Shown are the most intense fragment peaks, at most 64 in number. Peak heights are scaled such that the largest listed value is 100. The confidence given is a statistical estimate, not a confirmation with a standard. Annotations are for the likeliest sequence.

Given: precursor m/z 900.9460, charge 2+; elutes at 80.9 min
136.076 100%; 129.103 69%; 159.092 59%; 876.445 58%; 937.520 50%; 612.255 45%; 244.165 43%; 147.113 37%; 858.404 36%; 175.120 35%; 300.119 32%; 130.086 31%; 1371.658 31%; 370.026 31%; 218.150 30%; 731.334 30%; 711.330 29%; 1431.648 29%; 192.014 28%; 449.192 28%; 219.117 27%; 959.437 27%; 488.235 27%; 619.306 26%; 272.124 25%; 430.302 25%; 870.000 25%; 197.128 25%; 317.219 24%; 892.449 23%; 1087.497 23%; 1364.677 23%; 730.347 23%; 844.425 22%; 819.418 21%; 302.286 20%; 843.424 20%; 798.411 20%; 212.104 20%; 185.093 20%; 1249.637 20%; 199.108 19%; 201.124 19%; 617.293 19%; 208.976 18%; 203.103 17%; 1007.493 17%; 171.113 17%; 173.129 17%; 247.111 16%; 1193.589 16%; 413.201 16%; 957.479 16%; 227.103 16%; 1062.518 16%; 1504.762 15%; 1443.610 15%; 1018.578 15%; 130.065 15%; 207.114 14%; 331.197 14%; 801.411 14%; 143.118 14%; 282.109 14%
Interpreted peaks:
129.103 → y1-H2O
130.086 → y1-NH3
147.113 → y1
185.093 → b2-H2O
201.124 → y2-NH3
203.103 → b2
218.150 → y2
272.124 → b3-H2O
317.219 → y3
430.302 → y4
1018.578 → y9
1364.677 → y12
Interpretation: TTSFDC[Carbamidomethyl]AEQFAIIVAK
Chance of being right: 99%
Competing matches: none
Chemical formula: C80H125N19O26S
Theoretical neutral mass: 1799.8764 Da
Precursor error: +0.6 ppm
Matched intensity: 20%
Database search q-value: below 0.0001
Organism: Ectocarpus siliculosus
Measured neutral mass: 1799.877 Da

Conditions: The specimen is from Ectocarpus siliculosus. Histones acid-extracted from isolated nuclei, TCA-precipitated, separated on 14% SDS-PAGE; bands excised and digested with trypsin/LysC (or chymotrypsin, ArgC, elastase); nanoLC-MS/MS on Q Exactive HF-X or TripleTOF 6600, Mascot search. Conditions of this sample: strain: Ec32; material: histones from isolated nuclei; extract: acid-extracted histones, SDS-PAGE gel band, protease digest. The digest was prepared with trypsin. Acquisition: HCD on Q Exactive HF-X.